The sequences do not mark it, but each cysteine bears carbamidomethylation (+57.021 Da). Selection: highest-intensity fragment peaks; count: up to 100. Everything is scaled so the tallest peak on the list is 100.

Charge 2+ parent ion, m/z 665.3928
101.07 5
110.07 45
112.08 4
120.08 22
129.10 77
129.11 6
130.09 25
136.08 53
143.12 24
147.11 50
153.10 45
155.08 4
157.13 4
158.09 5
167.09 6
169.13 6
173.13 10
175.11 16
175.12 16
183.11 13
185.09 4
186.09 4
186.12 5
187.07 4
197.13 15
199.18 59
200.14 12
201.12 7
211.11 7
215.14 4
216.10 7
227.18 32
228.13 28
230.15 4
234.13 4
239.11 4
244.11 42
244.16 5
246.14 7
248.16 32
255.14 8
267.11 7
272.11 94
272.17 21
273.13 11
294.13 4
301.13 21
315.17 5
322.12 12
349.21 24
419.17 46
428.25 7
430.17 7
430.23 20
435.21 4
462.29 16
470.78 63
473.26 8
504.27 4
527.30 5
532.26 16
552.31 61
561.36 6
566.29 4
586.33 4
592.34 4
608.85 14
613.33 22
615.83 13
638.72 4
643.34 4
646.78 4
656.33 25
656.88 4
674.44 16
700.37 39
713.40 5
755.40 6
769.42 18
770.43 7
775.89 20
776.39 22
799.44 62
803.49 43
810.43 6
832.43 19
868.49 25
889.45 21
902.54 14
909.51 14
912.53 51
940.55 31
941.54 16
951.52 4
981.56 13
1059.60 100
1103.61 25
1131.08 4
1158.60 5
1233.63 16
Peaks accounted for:
y1	147.11
y2	248.16
y3	349.21
y4	462.29
y5	561.36
y6	674.44
y7	803.49
y8	940.55
y8^2	470.78
y9	1103.61
y9^2	552.31
y10^2	608.85
b2	227.18
b4	527.30
b5	656.33
b6	769.42
b7	868.49
b8	981.56
b10^2	592.34
y1-H2O	129.10
y1-NH3	130.09
y2-H2O	230.15
a2	199.18
precursor-NH3^2	656.88
internal-YHE	430.17
imm H	110.07
imm Y	136.08
Leading candidate: LLYHELVLTTK
Estimated confidence: firm
Also possible: nothing close
Modified residues: none
Calculated mass: 1328.7704 Da
Intensity explained: 41%
Bonds covered: 10 of 10
Organism: Homo sapiens
Order not shown by the fragments: none

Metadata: Sample species: Homo sapiens. The peptide ions were fragmented by HCD.